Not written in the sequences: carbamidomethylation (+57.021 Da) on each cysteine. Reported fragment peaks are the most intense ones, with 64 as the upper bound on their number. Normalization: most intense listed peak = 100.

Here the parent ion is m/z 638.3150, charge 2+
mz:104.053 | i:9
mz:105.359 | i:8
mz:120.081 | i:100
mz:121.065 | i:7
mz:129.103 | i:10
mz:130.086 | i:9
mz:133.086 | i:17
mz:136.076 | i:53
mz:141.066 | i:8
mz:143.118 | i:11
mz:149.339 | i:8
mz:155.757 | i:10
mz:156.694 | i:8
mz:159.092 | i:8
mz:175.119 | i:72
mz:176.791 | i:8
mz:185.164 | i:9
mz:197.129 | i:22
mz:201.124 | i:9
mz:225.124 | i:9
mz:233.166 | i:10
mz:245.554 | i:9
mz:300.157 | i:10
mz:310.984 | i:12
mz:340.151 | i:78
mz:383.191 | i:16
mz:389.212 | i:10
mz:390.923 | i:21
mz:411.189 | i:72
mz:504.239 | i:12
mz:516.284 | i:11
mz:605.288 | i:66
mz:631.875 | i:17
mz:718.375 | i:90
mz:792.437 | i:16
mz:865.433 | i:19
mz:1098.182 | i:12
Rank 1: (-17.03)-QLDAFLTDVDR - high
Modifications: cyclisation to pyroglutamate on the N-terminus
Calculated monoisotopic mass: 1274.6143 Da
Precursor mass error: +0.9 ppm
Peak identities:
mz:104.053 | i:9 | annotation:unknown
mz:105.359 | i:8 | annotation:unknown
mz:120.081 | i:100 | annotation:immonium F
mz:121.065 | i:7 | annotation:unknown
mz:129.103 | i:10 | annotation:unknown
mz:130.086 | i:9 | annotation:unknown
mz:133.086 | i:17 | annotation:unknown
mz:136.076 | i:53 | annotation:unknown
mz:141.066 | i:8 | annotation:unknown
mz:143.118 | i:11 | annotation:unknown
mz:149.339 | i:8 | annotation:unknown
mz:155.757 | i:10 | annotation:unknown
mz:156.694 | i:8 | annotation:unknown
mz:159.092 | i:8 | annotation:unknown
mz:175.119 | i:72 | annotation:y1+
mz:176.791 | i:8 | annotation:unknown
mz:185.164 | i:9 | annotation:unknown
mz:197.129 | i:22 | annotation:a2+
mz:201.124 | i:9 | annotation:unknown
mz:225.124 | i:9 | annotation:b2+
mz:233.166 | i:10 | annotation:unknown
mz:245.554 | i:9 | annotation:unknown
mz:300.157 | i:10 | annotation:int(LDA)
mz:310.984 | i:12 | annotation:unknown
mz:340.151 | i:78 | annotation:b3+
mz:383.191 | i:16 | annotation:a4+
mz:389.212 | i:10 | annotation:y3+
mz:390.923 | i:21 | annotation:unknown
mz:411.189 | i:72 | annotation:b4+
mz:504.239 | i:12 | annotation:y4+
mz:516.284 | i:11 | annotation:unknown
mz:605.288 | i:66 | annotation:y5+
mz:631.875 | i:17 | annotation:unknown
mz:718.375 | i:90 | annotation:y6+
mz:792.437 | i:16 | annotation:unknown
mz:865.433 | i:19 | annotation:y7+
mz:1098.182 | i:12 | annotation:unknown

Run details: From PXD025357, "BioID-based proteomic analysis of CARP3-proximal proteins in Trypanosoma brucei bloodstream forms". The sample was sourced from Trypanosoma brucei. Experimental condition: material: cells; time: bloodstream form. Proteins were digested with trypsin. Spectra were acquired on Q Exactive. The peak lists were processed by MaxQuant, which moves fragments of known charge to their 1+ m/z.